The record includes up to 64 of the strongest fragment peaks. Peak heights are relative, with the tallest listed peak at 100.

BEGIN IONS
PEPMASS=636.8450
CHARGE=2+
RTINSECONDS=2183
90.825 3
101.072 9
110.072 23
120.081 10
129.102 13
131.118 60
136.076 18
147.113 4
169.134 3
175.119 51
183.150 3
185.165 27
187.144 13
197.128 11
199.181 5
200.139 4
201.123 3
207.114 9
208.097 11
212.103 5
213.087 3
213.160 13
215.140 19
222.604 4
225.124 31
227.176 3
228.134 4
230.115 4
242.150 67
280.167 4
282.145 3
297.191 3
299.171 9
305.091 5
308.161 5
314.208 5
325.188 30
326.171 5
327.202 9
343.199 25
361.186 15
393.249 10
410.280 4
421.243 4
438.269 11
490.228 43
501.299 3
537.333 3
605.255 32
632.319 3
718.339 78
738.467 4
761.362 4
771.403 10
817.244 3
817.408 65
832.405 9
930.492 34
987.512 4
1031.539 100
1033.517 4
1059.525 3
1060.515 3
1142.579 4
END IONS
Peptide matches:
#1 LQTLVLDEADR 99%
PTMs: none | Mass error: +2.6 ppm | Explained intensity: 70% | Cleavages seen: 8 of 10 | From protein: ATP-dependent RNA helicase (SMACR_00881, A0A8S8ZN63) | Location: 235-245 | Measured neutral mass: 1271.675 Da | Residues the ladder does not order: L1-Q2, A9-D10
Annotation: y(1) = 175.12, y(3) = 361.19, y(4) = 490.23, y(5) = 605.26, y(6) = 718.34, y(7) = 817.41, y(8) = 930.49, y(9) = 1031.54, b(2) = 242.15, b(3) = 343.20, y(10)-NH3 = 1142.58, b(2)-NH3 = 225.12, b(3)-H2O = 325.19, b(3)-NH3 = 326.17, b(4)-H2O = 438.27, internal LV-CO = 185.17, internal TL-CO = 187.14, internal TL-H2O = 197.13, internal QT-H2O = 212.10, internal LV = 213.16, internal TL = 215.14, internal QT = 230.12, internal TLV = 314.21, Q immonium = 101.07

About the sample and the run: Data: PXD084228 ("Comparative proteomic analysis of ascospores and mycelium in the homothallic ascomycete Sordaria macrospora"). Derived from Sordaria macrospora. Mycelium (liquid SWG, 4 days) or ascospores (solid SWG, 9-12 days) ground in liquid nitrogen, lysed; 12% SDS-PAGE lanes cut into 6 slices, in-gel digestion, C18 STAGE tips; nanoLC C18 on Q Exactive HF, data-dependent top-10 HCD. Sample conditions: genotype: wild type; medium: SWG medium. The proteins underwent trypsin digestion. The mass spectrometer used was Q Exactive HF, with HCD as the fragmentation method.